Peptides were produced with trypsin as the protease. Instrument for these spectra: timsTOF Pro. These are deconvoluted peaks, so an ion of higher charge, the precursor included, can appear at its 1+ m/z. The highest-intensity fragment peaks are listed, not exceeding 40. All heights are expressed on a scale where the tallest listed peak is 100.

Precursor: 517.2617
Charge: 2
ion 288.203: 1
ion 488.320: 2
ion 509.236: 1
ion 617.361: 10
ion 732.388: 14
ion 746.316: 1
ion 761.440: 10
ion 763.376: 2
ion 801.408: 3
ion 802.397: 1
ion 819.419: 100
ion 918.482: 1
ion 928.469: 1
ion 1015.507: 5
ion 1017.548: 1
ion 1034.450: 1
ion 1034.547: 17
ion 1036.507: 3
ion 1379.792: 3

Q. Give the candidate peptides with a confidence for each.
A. DVSDEK(+72.02)LR, 0.90

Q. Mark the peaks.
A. 288.20 = y2, 488.32 = y3, 617.36 = y4, 732.39 = y5, 746.32 = b6, 801.41 = y6-H2O, 802.40 = y6-NH3, 819.42 = y6, 918.48 = y7

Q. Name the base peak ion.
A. m/z 819.419: y6, the last 6 residues (SDEKLR), charge 1+.

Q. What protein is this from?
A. Citrate synthase, mitochondrial (Cs, Q9CZU6), residues 322 to 329.